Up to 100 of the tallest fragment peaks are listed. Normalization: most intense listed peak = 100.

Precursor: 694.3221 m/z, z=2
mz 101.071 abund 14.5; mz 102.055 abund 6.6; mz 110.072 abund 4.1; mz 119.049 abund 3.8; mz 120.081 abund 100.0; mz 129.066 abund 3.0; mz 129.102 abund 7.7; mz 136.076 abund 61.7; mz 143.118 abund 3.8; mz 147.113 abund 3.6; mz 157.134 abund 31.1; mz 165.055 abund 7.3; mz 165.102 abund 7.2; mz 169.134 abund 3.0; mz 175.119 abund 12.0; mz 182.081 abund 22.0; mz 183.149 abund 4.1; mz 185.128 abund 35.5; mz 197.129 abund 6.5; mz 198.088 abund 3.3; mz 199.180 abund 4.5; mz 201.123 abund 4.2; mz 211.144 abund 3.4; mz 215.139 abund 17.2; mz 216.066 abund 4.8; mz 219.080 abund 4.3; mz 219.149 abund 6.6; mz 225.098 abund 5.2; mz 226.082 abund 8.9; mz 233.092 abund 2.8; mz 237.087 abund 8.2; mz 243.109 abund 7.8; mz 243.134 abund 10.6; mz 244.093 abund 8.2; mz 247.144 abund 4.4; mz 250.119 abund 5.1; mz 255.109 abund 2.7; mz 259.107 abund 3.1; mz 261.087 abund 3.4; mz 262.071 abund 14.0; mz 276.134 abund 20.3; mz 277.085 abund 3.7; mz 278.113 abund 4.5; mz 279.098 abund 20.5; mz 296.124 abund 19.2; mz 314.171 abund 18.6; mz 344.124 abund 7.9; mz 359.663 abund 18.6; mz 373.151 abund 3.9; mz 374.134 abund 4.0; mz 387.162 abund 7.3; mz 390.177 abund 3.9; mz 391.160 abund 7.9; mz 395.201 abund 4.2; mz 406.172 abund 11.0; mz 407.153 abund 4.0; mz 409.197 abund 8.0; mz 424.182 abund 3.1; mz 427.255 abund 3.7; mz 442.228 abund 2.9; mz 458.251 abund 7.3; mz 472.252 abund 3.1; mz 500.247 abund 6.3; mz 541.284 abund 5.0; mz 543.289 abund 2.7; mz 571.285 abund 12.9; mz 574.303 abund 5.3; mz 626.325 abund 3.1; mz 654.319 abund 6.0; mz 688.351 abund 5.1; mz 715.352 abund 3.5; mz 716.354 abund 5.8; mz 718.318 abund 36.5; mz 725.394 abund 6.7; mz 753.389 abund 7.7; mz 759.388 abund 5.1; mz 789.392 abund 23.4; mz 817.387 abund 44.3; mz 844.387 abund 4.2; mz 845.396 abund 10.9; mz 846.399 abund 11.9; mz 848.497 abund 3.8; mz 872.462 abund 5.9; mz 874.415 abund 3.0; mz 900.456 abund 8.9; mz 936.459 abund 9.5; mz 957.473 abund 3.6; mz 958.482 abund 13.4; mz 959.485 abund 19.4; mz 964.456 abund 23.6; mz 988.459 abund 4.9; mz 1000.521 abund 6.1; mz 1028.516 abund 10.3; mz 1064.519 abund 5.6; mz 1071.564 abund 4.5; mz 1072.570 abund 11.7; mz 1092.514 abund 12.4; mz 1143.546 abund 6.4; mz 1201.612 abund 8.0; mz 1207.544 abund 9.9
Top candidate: DRDIAM(+15.99)VFQNY (99%)
Modifications: oxidation on M6
Molecular formula: C60H90N16O20S
Calculated monoisotopic mass: 1386.6238 Da
Precursor error: +4.2 ppm
Intensity explained: 50%
Stretches of unproven order: D1-D3
Explained peaks: 101.071 = immonium Q; 120.081 = immonium F; 136.076 = immonium Y; 182.081 = y1; 255.109 = b2-NH3; 278.113 = y2-H2O; 279.098 = y2-NH3; 296.124 = y2; 359.663 = b6 2+; 387.162 = b3; 390.177 = FQN internal; 406.172 = y3-H2O; 407.153 = y3-NH3; 409.197 = b7 2+; 424.182 = y3; 472.252 = a4; 500.247 = b4; 543.289 = a5; 571.285 = b5; 654.319 = b6-CH4SO; 718.318 = b6; 753.389 = b7-CH4SO; 789.392 = a7; 817.387 = b7; 900.456 = b8-CH4SO; 936.459 = a8; 964.456 = b8; 1028.516 = b9-CH4SO; 1064.519 = a9; 1092.514 = b9

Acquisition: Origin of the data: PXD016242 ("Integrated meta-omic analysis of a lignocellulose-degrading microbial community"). Sample conditions: organism: SEM1b microbial consortium (Ruminiclostridium thermocellum, Coprothermobacter proteolyticus, Methanothermobacter thermautotrophicus and others); material: cells from culture; medium: spruce cellulose medium; time: 38 h. The proteins had been digested by trypsin. Instrument = Q Exactive; fragmentation = HCD.